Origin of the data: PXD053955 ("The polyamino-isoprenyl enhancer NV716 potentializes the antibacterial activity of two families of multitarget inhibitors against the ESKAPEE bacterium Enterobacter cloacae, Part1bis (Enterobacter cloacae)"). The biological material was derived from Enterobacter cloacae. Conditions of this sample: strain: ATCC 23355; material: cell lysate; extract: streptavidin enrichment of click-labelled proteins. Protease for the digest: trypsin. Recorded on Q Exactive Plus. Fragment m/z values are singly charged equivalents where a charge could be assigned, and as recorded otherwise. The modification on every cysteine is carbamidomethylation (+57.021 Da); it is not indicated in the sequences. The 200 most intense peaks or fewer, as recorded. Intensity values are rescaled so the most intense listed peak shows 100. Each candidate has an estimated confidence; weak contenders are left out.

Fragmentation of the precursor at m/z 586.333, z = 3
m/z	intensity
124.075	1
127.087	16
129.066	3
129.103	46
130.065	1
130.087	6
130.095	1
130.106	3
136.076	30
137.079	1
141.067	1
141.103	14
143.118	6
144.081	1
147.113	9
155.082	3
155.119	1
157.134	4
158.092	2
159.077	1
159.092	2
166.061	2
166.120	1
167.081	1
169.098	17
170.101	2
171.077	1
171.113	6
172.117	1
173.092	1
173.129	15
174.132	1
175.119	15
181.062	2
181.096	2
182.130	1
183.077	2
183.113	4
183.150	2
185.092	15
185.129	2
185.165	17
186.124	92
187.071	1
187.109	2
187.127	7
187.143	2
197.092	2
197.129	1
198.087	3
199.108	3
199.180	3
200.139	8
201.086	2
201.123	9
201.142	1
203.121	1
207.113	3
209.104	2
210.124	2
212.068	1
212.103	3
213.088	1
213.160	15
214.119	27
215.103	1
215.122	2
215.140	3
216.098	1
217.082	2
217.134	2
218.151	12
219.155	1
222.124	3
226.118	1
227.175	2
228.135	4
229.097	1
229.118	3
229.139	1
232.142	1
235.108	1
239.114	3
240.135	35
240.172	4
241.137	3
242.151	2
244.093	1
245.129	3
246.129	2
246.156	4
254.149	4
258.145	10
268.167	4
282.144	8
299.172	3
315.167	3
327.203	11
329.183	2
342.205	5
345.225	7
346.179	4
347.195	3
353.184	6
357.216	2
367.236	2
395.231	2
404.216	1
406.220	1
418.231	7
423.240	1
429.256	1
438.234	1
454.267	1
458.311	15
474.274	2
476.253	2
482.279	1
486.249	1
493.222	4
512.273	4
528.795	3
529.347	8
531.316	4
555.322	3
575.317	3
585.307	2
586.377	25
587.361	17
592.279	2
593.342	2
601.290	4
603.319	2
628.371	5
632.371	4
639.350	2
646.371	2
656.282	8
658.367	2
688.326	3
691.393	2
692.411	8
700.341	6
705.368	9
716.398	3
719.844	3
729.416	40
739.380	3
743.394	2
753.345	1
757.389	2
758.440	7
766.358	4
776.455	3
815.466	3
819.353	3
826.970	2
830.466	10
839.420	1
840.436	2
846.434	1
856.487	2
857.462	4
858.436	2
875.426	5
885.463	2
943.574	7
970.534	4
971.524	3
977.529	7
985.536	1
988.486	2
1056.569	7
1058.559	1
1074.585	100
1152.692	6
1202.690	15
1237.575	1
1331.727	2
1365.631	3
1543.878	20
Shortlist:
1. NVLVEKPFTPTIAEAK 0.50
2. NVLVEKPFTPTLAEAK 0.50
I/L variants: identical fragment masses.
Matched peaks (first sequence): 1074.585 y10, 186.124 a2, 129.103 y1-H2O, 729.416 y7, 240.135 internal-EK-H2O, 214.119 b2, 1543.878 y14, 185.165 internal-VL-CO, 213.160 internal-VL, 1202.690 y11, 218.151 y2, 327.203 b3, 830.466 y8, 258.145 internal-EK, 201.123 y2-NH3, 147.113 y1, 200.139 y2-H2O, 187.127 a2+i, 418.231 y4, 1056.569 y10-H2O, 977.529 y9, 171.113 internal-TP-CO, 130.087 y1-NH3, 342.205 b6^2, 512.273 internal-PTIAE, 346.179 internal-PFT, 531.316 y5, 157.134 internal-IA-CO, 229.118 internal-VE, 241.137 internal-EK-H2O+i, 245.129 internal-PF, 528.795 y10-H2O^2, 199.108 internal-TP, 347.195 y3, 555.322 b5, 215.140 internal-TI, 185.129 internal-IA, 217.134 internal-PF-CO, 215.122 b2+i, 329.183 y3-H2O, 474.274 internal-KPFT, 357.216 internal-VEK, 197.092 b2-NH3, 181.096 internal-TP-H2O, 1331.727 y12, 187.143 internal-TI-CO, 183.077 internal-AE-H2O, 201.086 internal-AE, 201.142 y2-H2O+i, 219.155 y2+i, 454.267 internal-VEKP, 197.129 internal-TI-H2O, 173.092 internal-AE-CO, 172.117 internal-TP-CO+i